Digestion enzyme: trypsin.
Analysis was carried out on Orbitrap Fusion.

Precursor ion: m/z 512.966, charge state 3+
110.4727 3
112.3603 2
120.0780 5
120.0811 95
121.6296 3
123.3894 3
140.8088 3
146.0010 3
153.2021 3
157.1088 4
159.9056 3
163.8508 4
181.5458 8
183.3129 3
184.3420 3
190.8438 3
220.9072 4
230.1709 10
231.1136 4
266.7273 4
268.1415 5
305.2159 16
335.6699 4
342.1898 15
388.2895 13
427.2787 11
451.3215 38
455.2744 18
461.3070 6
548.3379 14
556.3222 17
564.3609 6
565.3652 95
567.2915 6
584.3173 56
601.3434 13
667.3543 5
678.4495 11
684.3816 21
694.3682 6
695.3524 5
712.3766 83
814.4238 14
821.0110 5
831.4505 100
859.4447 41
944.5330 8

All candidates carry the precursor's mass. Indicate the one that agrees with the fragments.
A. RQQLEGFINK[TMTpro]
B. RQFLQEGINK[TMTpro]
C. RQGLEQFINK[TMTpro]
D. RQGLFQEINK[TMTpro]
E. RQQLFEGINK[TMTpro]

The answer is RQGLEQFINK[TMTpro], option C. Matches among the b and y ions: 5 for A, 4 for B, 8 for C, 6 for D and 4 for E.

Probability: 0.99
Marked peaks:
| m/z | ion |
|---|---|
| 831.4505 | a7+ |
| 120.0811 | imm(F) |
| 565.3652 | y2+ |
| 712.3766 | b6+ |
| 584.3173 | b5+ |
| 859.4447 | b7+ |
| 451.3215 | y1+ |
| 684.3816 | a6+ |
| 455.2744 | b4+ |
| 556.3222 | a5+ |
| 305.2159 | tag ion |
| 342.1898 | b3+ |
| 548.3379 | y2-NH3+ |
| 678.4495 | y3+ |
| 427.2787 | a4+ |
| 694.3682 | b6-H2O+ |
| 567.2915 | b5-NH3+ |
| 695.3524 | b6-NH3+ |
| 268.1415 | b2-NH3+ |